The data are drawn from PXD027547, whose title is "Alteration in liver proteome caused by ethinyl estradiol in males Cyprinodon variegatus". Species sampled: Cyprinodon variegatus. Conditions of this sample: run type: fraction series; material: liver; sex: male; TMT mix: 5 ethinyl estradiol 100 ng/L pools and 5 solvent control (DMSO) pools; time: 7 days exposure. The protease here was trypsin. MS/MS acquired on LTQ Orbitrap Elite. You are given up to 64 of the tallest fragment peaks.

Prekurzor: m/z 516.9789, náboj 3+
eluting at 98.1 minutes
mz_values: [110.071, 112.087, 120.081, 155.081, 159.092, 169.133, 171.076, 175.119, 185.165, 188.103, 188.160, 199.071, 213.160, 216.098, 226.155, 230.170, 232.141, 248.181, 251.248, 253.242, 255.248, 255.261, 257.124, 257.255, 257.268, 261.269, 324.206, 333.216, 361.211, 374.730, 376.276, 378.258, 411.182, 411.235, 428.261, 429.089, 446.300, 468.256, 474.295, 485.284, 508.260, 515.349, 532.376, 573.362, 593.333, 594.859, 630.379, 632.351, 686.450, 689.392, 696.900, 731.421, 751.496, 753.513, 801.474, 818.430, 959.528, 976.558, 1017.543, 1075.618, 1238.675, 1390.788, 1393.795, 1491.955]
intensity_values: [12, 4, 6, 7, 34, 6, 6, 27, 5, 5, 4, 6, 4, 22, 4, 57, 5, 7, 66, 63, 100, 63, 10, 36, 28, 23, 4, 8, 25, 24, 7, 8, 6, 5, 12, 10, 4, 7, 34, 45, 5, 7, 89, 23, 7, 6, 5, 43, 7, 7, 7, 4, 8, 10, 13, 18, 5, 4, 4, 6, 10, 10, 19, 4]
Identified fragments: 175.12 is y1 +R | 532.38 is y2 +K(tmt) | 324.21 is y3(2+) +D | 374.73 is y4(2+) +T | 976.56 is y6 +LD | 1075.62 is y7 +V | 594.86 is y8(2+) +L | 361.21 is b1 +(tmt)-M | 474.30 is b2 +L | 573.36 is b3 +V | 686.45 is b4 +L | 801.47 is b5 +D | 1017.54 is b7 +TD | 515.35 is y2-17 | 630.38 is y3-17 | 731.42 is y4-17 | 959.53 is y6-17 | 333.22 is a1 | 446.30 is a2 | 112.09 is imm. R-17 | 230.17 is tag ion
Leading candidate: (tmt)-MLVLDTDK(tmt)R (0.99)
Molecular formula: C62[13C]8H123N15[15N]2O19S
Monoisotopic mass: 1547.9111 Da
Precursor error: +2.4 ppm
Explained intensity: 32%
Backbone bonds with an ion: 8 of 8
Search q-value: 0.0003
Order not fixed by the main ion series: none